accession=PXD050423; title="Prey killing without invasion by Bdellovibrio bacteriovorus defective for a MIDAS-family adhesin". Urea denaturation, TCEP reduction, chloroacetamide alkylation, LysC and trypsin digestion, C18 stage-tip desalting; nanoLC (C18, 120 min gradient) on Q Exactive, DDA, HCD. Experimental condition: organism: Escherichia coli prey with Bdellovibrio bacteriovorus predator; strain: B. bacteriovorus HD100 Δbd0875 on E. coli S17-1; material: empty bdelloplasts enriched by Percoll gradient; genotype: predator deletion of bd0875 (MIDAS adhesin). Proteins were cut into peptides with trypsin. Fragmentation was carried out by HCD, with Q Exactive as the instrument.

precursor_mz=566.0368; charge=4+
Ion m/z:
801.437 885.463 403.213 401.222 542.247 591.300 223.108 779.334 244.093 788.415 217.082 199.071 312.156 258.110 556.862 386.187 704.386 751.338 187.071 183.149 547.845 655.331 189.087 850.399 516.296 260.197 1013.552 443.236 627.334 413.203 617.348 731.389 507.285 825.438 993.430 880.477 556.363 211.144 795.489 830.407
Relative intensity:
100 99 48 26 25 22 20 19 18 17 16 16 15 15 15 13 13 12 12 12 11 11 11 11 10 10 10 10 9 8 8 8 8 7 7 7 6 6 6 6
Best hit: AGDQIQSGVDAAIKPGNTLPMR, carrying a sodium ion in place of a proton (+21.982 Da) at an undetermined site, tentative
Measured neutral mass: 2260.118 Da
Peak labels: [(403.213, "y3"), (516.296, "y4"), (617.348, "y5"), (731.389, "y6"), (788.415, "y7"), (885.463, "y8"), (443.236, "y8 2+"), (1013.552, "y9"), (507.285, "y9 2+"), (244.093, "b3"), (993.430, "b10"), (386.187, "y3-NH3")]